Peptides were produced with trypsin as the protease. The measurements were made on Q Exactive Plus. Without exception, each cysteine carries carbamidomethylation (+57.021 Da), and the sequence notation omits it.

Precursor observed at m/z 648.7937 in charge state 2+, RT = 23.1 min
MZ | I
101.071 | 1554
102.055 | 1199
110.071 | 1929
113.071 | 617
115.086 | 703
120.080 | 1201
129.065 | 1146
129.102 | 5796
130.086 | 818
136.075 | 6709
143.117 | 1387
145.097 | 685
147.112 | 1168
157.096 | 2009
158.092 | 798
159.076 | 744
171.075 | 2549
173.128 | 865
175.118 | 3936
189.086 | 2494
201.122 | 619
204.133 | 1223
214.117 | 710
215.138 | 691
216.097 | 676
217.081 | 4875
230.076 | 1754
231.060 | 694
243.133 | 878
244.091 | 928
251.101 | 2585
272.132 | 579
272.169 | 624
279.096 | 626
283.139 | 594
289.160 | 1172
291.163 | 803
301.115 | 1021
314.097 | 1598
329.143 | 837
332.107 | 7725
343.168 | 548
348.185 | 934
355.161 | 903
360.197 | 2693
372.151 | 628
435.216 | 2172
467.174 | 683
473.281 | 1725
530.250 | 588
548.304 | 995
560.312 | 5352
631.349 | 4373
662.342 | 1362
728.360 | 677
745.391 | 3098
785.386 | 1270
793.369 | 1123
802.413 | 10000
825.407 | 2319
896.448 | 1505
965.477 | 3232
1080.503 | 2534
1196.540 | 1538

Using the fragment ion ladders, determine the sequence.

The precursor appears at m/z 648.7937 with charge 2+; its neutral mass is 1295.573 Da.

y ions: C-terminus first, starting mass water plus a proton (19.018):
y1 175.118: +156.100 = R
y2 289.160: +114.042 = N
y3 360.197: +71.037 = A
y4 473.281: +113.084 = L/I
y5 560.312: +87.031 = S
y6 631.349: +71.037 = A
y7 745.391: +114.042 = N
y8 802.413: +57.022 = G
y9 965.477: +163.064 = Y
y10 1080.503: +115.026 = D
Step from the last y ion to MH+: 216.08 = a mass that would fit D + T, or E + S

b fragments, read from the N-terminus, starting with one proton (1.007):
b2 217.081: +216.074 = a mass that would fit D + T, or E + S
b3 332.107: +115.026 = D

These steps get as far as {216.074}DYGNASLANR, leaving the gaps open. Mass does not tell L from I, so L stands for either.

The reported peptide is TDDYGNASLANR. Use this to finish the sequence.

- TD: calculated 216.075, observed 216.074
The whole peptide comes to 1295.574 Da, against 1295.573 measured.

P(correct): 99%
Annotation:
immonium Y 136.075
y(1)-NH3 158.092
int. AS 159.076
int. SL-CO 173.128
y(1) 175.118
a(2) 189.086
int. SL 201.122
b(2) 217.081
int. DD 231.060
int. DY-CO 251.101
y(2)-NH3 272.132
int. DY 279.096
y(2) 289.160
b(3)-H2O 314.097
b(3) 332.107
y(3)-NH3 343.168
y(3) 360.197
y(4) 473.281
y(5) 560.312
y(6) 631.349
y(7)-NH3 728.360
y(7) 745.391
y(8)-NH3 785.386
y(8) 802.413
y(9) 965.477
y(10) 1080.503